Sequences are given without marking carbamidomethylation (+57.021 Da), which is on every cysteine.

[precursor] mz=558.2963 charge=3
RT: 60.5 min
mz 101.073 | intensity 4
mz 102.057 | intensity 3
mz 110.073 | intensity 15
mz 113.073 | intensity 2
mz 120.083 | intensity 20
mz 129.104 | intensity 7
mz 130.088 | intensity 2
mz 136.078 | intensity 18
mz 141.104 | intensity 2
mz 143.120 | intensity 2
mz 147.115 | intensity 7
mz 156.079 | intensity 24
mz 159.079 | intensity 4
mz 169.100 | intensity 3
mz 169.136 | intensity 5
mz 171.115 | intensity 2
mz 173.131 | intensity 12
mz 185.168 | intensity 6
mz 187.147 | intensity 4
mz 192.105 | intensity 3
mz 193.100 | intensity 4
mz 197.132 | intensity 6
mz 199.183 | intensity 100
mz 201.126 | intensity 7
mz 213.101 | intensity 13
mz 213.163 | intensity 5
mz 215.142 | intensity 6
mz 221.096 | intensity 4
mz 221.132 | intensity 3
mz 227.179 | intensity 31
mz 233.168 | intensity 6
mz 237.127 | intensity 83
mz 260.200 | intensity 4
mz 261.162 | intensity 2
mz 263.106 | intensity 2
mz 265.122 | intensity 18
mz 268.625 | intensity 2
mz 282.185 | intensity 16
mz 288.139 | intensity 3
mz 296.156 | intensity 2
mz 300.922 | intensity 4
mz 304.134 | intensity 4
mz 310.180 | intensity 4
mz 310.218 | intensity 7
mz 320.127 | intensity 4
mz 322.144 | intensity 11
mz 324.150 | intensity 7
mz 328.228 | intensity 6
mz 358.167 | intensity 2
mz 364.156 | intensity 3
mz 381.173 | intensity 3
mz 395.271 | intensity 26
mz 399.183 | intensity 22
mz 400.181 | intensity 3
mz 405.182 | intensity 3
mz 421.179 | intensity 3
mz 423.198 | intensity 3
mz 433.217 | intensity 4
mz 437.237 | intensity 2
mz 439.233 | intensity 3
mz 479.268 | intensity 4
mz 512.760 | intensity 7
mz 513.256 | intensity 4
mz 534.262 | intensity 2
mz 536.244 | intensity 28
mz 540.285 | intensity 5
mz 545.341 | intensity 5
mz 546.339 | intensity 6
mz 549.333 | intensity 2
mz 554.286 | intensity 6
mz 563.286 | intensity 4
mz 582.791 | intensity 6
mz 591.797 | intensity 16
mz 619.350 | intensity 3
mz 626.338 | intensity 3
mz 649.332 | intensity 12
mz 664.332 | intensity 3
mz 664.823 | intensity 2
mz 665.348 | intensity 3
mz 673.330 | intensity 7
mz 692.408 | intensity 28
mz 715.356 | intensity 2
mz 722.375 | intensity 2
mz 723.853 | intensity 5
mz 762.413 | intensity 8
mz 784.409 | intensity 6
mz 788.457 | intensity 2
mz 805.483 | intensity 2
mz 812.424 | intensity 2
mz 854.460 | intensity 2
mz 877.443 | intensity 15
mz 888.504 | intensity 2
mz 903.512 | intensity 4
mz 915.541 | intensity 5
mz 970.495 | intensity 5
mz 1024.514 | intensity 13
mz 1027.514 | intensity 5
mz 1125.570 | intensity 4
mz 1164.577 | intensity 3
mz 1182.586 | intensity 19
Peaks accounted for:
- y1, 156.079
- y2, 213.101
- y3, 399.183
- y4, 536.244
- y4^2, 268.625
- y5, 649.332
- y6, 762.413
- y7, 877.443
- y8, 1024.514
- y8^2, 512.760
- y9, 1125.570
- y9^2, 563.286
- y10, 1182.586
- y10^2, 591.797
- y11^2, 673.330
- y12^2, 723.853
- b2, 227.179
- b3, 328.228
- y3-H2O, 381.173
- y9-H2O^2, 554.286
- y10-H2O, 1164.577
- y10-H2O^2, 582.791
- b3-H2O, 310.218
- a2, 199.183
- int(GT), 159.079
- int(IT-CO), 187.147
- int(YG-CO), 193.100
- int(IT-H2O), 197.132
- int(IT), 215.142
- int(YG), 221.096
- int(TY-CO), 237.127
- int(FD), 263.106
- int(TY), 265.122
- int(HW-CO), 296.156
- int(TYG-H2O), 304.134
- int(TYG), 322.144
- int(HW), 324.150
- int(TFD), 364.156
- int(GTFD), 421.179
- int(LHW), 437.237
- int(DLLH), 479.268
- Imm-H, 110.073
- Imm-F, 120.083
- Imm-Y, 136.078
Hits: {"IITYGTFDLLHWGH": "99%"}
PTMs: none
Chemical formula: C81H113N19O20
Monoisotopic mass: 1671.8409 Da
Precursor mass error: +15.6 ppm
Intensity explained: 68%
Cleavages seen: 12 of 13
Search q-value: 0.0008
From protein: Glycerol-3-phosphate cytidylyltransferase (tagD, A0A1D2L505)
Protein positions: 4-17
Taxon: Brochothrix thermosphacta
Neutral mass: 1671.867 Da
Cleavage: one end was not made by the enzyme
Order not shown by the fragments: none

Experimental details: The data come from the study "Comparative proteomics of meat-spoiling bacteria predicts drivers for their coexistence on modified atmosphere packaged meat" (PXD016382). Sample conditions: material: bacterial cells; medium: meat simulation medium; time: exponential growth phase. The sample was digested using trypsin. MS/MS on Q Exactive HF-X, fragmentation by HCD.